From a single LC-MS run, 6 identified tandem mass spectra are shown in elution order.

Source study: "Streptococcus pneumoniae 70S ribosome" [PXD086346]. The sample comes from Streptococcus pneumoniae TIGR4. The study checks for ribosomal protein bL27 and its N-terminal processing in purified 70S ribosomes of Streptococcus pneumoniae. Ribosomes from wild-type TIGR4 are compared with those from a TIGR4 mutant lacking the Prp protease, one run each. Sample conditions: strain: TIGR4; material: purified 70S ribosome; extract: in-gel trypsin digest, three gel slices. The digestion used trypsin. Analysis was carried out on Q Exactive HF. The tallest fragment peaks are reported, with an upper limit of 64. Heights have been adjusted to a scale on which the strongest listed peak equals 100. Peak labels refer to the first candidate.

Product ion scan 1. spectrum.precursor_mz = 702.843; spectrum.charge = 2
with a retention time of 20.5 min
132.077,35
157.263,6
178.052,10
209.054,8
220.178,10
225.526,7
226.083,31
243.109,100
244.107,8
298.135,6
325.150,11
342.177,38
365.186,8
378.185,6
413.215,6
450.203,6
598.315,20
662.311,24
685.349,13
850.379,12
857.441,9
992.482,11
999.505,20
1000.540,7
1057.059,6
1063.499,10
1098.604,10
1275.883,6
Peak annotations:
b2-NH3: 226.08
b2: 243.11
b3-NH3: 325.15
b3: 342.18
y3: 365.19
b4: 413.22
y6: 662.31
y7-CH4SO: 685.35
y9-CH4SO: 857.44
y10: 992.48
y11: 1063.50
Peptide: NQVAAATSPAEAM(+15.99)K (confidence 90%)
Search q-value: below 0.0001 | Protein match: LemA protein (lemA, A0A0H2UQI3) | Residues the ladder does not order: N1-Q2, A5-S8, P9-E11, A12-K14

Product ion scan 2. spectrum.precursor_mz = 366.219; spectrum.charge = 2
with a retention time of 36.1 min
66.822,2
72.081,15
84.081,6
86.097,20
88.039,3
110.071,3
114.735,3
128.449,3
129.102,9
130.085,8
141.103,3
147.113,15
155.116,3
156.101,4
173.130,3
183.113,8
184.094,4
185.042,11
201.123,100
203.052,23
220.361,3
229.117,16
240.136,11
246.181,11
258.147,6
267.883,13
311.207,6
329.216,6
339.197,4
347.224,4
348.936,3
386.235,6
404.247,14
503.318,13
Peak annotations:
Imm-V: 72.08
Imm-K-NH3: 84.08
Imm-L/I: 86.10
a1: 88.04
y1-H2O: 129.10
y1-NH3: 130.09
y1: 147.11
a2: 201.12
b2: 229.12
y2: 246.18
y3-H2O: 329.22
y3: 347.22
y4-H2O: 386.24
y4: 404.25
y5: 503.32
Peptide: DLVGTVK (confidence 99%)
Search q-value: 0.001 | Protein match: Iron-compound ABC transporter, iron-compound-binding protein (SP_1872, A0A0H2URK5) | Residues the ladder does not order: D1-L2

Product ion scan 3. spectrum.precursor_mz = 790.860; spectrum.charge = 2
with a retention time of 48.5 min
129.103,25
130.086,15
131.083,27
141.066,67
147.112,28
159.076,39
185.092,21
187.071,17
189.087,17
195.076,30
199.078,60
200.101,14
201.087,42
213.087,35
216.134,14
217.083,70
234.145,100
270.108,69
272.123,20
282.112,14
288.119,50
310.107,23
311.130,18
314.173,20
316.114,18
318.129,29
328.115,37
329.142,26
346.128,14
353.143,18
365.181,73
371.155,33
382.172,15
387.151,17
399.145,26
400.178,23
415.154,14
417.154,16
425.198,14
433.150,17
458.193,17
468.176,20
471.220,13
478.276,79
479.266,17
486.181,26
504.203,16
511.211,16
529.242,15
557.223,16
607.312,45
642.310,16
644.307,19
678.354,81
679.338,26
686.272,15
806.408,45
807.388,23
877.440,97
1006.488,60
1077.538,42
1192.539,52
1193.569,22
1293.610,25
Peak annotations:
y1-H2O: 129.10
y1-NH3: 130.09
a2: 131.08
b2-H2O: 141.07
y1: 147.11
b2: 159.08
int. DA: 187.07
int. SE-CO: 189.09
int. AQ: 200.10
int. AE: 201.09
y2-H2O: 216.13
int. SE: 217.08
y2: 234.15
b3-H2O: 270.11
int. AEA: 272.12
b3: 288.12
int. AEL: 314.17
int. DAE: 316.11
int. SET: 318.13
y3: 365.18
b4-H2O: 371.16
int. DAEA: 387.15
y4: 478.28
b5-H2O: 486.18
b5: 504.20
b6-H2O: 557.22
y5: 607.31
y6: 678.35
b7-H2O: 686.27
y7: 806.41
y8: 877.44
y9: 1006.49
y10: 1077.54
y11: 1192.54
y12: 1293.61
Peptide: ASETDAEAQAELMSK (confidence 99%)
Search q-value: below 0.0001 | Protein match: DNA gyrase subunit A (gyrA, P72524) | Residues the ladder does not order: A1-S2

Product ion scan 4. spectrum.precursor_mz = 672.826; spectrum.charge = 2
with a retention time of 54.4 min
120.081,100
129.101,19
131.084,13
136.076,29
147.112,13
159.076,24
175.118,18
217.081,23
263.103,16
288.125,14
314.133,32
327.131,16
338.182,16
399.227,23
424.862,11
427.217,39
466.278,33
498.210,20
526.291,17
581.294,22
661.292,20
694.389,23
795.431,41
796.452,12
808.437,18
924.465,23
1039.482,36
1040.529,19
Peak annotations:
Imm-F: 120.08
a2: 131.08
Imm-Y: 136.08
b2: 159.08
y1: 175.12
int. FD: 263.10
y2: 338.18
y3: 466.28
y4: 581.29
y5: 694.39
y6: 795.43
y7: 924.47
Peptide: TGFDETLDKYR (confidence 99%)
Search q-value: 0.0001 | Protein match: DNA mismatch repair protein HexA (hexA, P0A3R3) | Residues the ladder does not order: T1-G2, F3-D4

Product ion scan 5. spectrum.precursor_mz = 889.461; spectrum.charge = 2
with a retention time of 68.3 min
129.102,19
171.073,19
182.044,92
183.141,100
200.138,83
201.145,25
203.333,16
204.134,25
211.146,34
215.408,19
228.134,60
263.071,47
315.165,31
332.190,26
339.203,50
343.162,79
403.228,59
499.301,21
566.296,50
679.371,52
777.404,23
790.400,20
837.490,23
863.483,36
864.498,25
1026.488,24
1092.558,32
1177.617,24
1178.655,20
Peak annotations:
y1-H2O: 129.10
y2: 204.13
b2: 263.07
y3-NH3: 315.17
y3: 332.19
int. PLQ: 339.20
y4: 403.23
y5: 566.30
y6: 679.37
y8: 863.48
Peptide: DM(+15.99)PLQSNIAILYAQGK (confidence 90%)
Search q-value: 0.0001 | Protein match: Endolytic murein transglycosylase (mltG, Q8CYJ8) | Residues the ladder does not order: D1-M2, P3-I8, A9-I10, G15-K16

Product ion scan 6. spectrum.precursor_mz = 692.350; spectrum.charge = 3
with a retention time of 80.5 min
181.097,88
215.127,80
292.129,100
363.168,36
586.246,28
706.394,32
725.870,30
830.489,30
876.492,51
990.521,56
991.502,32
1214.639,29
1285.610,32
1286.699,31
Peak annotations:
b2: 292.13
b3: 363.17
y6: 706.39
y8: 876.49
y9: 990.52
y11: 1214.64
Peptide: YQAIENAASHNGIFAALER (confidence 90%)
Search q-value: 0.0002 | Protein match: Aminopeptidase (pepC, A0A0H2UNE1) | Residues the ladder does not order: Y1-Q2, I4-A8, S9-H10, G12-I13, F14-R19